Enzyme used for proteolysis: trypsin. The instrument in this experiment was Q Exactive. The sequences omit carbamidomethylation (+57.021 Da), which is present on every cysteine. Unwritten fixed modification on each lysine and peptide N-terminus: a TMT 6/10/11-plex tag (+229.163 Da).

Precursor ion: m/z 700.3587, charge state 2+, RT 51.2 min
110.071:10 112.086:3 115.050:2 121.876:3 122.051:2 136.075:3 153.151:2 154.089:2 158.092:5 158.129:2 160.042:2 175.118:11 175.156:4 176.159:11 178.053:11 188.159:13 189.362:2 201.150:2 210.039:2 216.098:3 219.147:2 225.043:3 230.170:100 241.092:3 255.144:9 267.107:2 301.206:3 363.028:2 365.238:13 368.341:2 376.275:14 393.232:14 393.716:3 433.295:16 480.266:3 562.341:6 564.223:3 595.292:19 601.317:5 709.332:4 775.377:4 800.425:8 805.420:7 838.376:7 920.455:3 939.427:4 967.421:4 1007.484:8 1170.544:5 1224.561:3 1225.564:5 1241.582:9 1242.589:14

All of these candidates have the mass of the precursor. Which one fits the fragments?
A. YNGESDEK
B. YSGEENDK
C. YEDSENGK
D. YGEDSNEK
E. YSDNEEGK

It is E, YSDNEEGK.

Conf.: confident
Assignments:
136.075  immonium Y
230.170  cleaved tag
365.238  a1
376.275  y1
393.232  b1
433.295  y2
480.266  b2
562.341  y3
595.292  b3
709.332  b4
805.420  y5
838.376  b5
920.455  y6
939.427  a6
967.421  b6
1007.484  y7